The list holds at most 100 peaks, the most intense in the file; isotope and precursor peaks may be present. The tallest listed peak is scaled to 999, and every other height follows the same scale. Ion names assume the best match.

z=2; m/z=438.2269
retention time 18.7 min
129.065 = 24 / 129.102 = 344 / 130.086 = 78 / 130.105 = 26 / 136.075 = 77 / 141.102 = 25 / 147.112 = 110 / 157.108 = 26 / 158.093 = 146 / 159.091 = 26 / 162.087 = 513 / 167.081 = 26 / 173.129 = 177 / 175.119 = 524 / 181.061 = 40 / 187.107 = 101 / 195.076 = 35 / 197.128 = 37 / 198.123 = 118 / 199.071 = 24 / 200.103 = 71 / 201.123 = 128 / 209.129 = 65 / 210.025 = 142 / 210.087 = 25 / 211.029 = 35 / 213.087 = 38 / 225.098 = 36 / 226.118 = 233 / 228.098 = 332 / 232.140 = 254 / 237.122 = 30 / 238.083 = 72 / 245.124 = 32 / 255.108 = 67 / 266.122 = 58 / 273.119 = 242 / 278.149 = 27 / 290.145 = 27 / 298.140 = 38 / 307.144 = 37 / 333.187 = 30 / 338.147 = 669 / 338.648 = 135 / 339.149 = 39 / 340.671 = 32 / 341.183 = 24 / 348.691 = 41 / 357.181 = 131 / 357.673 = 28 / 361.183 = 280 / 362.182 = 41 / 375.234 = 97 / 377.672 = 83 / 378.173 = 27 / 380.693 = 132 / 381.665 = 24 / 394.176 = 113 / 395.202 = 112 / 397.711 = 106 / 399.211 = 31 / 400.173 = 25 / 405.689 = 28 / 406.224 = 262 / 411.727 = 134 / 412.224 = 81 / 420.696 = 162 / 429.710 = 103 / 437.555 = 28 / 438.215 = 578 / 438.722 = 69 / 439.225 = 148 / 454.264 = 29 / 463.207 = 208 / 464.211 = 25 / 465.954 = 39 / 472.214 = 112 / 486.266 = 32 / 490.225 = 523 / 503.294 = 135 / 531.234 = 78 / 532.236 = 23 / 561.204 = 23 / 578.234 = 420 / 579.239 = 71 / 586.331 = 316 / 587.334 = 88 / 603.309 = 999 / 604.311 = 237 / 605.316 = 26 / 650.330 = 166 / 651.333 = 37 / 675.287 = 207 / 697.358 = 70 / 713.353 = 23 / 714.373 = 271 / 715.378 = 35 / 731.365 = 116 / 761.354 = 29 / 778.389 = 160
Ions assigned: y1 175.119; y3 375.234; y4 503.294; y5 650.330; y6 778.389; b2 226.118; y1-H2O 157.108; y1-NH3 158.093; y4-NH3 486.266; y5-CH4SO 586.331; y6-NH3 761.354; y6-H2O²⁺ 380.693; a2 198.123; p-CH4SO²⁺ 406.224; p-NH3²⁺ 429.710; y5-CH4SO isotope 587.334; y5 isotope 651.333
Likeliest peptide: PQM(ox)QSLR - firm
Monoisotopic mass: 874.4331 Da
Precursor mass error: +7.0 ppm
Bonds covered: 5 of 6
Source protein: Beta-crystallin B1 (CRYBB1, P53674)
Organism: Homo sapiens
Observed mass: 874.439 Da
Peptide ends: one end was not made by the enzyme

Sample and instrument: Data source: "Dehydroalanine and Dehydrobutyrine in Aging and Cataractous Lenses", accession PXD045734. The sample originates from Homo sapiens. The sample: material: lens fiber cells; extract: urea-insoluble fraction; lens region: inner nucleus. Cleavage enzyme: trypsin. MS2 spectra: HCD, acquired on Q Exactive.